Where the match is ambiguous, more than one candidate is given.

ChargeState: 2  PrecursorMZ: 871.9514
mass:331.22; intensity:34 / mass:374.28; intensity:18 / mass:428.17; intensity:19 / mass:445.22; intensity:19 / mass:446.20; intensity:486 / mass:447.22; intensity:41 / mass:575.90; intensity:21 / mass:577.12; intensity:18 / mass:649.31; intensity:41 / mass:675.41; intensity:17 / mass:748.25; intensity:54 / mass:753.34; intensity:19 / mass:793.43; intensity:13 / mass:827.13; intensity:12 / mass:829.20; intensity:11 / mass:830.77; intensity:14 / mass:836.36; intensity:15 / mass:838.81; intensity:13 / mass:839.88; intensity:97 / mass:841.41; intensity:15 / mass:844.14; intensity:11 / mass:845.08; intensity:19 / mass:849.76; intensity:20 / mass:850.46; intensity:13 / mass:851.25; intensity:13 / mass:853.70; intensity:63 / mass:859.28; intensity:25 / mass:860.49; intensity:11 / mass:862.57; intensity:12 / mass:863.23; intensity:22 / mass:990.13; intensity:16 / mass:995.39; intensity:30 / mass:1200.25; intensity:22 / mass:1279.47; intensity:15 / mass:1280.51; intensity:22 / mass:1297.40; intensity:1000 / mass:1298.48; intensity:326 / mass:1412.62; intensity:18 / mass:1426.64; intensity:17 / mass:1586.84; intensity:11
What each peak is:
  748.25 y7
  1297.40 y12
  649.31 y12^2
  331.22 b1 +[+229.1629]-T
  995.39 b7
  1426.64 b11
  859.28 y8-H2O
  446.20 y4 or b2
  1298.48 y12+i
Potential peptides:
  [+229.1629]-TDPPIIEGNMEAAR (near certain, 99%)
PTMs: a TMT 6/10/11-plex tag on the N-terminus
Calculated monoisotopic mass: 1741.8872 Da
Mass error: +0.6 ppm
Matched intensity: 76%
Bond coverage: 4 of 13
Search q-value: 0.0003
Protein: Contactin-1 (CNTN1, Q12860)
Order taken from the database: P3-E7, G8-E11, A12-R14

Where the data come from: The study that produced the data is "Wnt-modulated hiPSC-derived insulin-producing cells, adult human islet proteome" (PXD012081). The sample under study is from Homo sapiens. Recorded for this sample: run type: fraction series; material: hiPSC-derived pancreatic endocrine cells and adult pancreatic islets (mixed in TMT pool); extract: basic pH reversed-phase peptide fraction. Protease used: trypsin. These are CID spectra acquired on Orbitrap Fusion. Fragments were measured at unit resolution, so match them within 0.5 m/z.